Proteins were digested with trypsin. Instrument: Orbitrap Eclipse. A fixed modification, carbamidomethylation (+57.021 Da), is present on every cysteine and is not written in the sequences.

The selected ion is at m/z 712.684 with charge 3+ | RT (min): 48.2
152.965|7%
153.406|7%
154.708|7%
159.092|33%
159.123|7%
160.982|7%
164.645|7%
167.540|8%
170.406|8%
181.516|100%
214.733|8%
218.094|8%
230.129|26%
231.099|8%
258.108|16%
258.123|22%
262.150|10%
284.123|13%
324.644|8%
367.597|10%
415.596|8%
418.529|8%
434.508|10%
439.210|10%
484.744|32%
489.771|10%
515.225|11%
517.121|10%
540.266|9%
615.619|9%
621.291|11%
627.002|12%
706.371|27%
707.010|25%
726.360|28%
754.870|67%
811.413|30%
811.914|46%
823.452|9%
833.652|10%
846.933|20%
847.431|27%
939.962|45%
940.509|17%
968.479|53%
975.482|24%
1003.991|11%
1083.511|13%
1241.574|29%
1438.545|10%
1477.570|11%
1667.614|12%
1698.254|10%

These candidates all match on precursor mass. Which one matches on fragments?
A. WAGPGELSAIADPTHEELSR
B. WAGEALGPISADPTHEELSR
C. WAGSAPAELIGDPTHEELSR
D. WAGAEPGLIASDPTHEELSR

Answer: B

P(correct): 0.99
Fragment assignments: 754.87 -> y14++ | 968.48 -> y8 | 811.91 -> y15++ 13C | 939.96 -> y18++ | 159.09 -> Imm-W | 484.74 -> y8++ | 811.41 -> y15++ | 1241.57 -> y11 | 726.36 -> y13++ | 847.43 -> y16++ 13C | 230.13 -> a2 | 707.01 -> precursor-NH3+++ | 975.48 -> y19++ | 258.12 -> b2 | 846.93 -> y16++ | 258.11 -> internal AGE | 284.12 -> internal ADP | 1083.51 -> y9 | 515.23 -> b5 | 621.29 -> y11++ | 262.15 -> y2